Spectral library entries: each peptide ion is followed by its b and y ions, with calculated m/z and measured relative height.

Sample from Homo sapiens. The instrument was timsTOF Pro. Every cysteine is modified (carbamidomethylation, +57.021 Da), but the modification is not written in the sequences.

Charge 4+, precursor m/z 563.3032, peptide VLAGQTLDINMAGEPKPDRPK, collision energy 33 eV
(670.343,1000) = y12^2+|(547.801,869) = y10^2+|(284.197,662) = b3|(837.494,438) = y7|(1023.558,423) = y9|
(570.325,408) = b6|(612.346,362) = y5|(1094.595,315) = y10

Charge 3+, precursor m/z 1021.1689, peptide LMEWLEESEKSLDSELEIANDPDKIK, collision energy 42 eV
(900.479,1000) = y8|(374.174,790) = b3|(829.441,790) = y7|(600.372,639) = y5|(1022.526,580) = y18^2+|
(893.957,521) = y16^2+|(388.292,496) = y3|(1024.972,487) = b17^2+|(1066.042,487) = y19^2+|(673.338,386) = b5|
(1142.605,76) = y10

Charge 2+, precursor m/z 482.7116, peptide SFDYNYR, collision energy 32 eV
(615.289,1000) = y4|(338.182,672) = y2|(452.225,664) = y3|(877.384,487) = y6|(730.315,389) = y5|
(627.241,80) = b5

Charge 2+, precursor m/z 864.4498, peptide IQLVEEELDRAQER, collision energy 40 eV
(454.302,1000) = b4|(355.234,861) = b3|(712.388,835) = b6|(503.257,759) = y4|(659.358,139) = y5